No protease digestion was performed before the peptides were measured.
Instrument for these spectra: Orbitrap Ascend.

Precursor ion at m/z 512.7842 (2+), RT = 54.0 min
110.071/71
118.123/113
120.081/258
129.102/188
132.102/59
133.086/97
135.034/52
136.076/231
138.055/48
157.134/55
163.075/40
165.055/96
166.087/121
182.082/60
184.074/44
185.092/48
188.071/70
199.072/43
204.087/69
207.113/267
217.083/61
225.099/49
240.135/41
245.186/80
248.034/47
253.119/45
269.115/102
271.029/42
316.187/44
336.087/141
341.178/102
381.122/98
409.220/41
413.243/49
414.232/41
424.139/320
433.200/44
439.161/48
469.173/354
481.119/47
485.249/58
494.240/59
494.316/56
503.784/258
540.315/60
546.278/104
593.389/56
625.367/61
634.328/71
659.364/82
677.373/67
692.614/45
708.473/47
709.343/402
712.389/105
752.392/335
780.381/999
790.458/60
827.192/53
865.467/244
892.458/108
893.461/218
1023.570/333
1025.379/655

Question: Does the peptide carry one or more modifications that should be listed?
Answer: No modification to report.

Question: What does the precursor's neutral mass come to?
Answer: Mass (neutral) 1023.554 Da, computed as (m/z − 1.00728) × 2.

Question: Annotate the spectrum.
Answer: 132.102 (y1 +I) | 245.186 (y2 +L) | 540.315 (y5 +SHA) | 677.373 (y6 +H) | 790.458 (y7 +L) | 485.249 (b4) | 709.343 (b6 +SH) | 780.381 (b7 +A) | 893.461 (b8 +L) | 659.364 (y6-H2O) | 207.113 (a2) | 865.467 (a8) | 409.220 (int. SHAL) | 110.071 (H immonium) | 136.076 (Y immonium)

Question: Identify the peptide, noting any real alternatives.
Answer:
  AYLHSHALI	99%

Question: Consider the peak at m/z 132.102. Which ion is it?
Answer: What appears at m/z 132.102 is y1, namely the last residue (I), charge 1+.

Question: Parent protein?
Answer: Serine/threonine-protein kinase TAO3 (TAOK3, Q9H2K8), residues 136 to 144.

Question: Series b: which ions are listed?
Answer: b4, b6, b7 and b8.

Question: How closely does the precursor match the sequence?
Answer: The computed m/z is 512.7824; the error is therefore +3.6 ppm.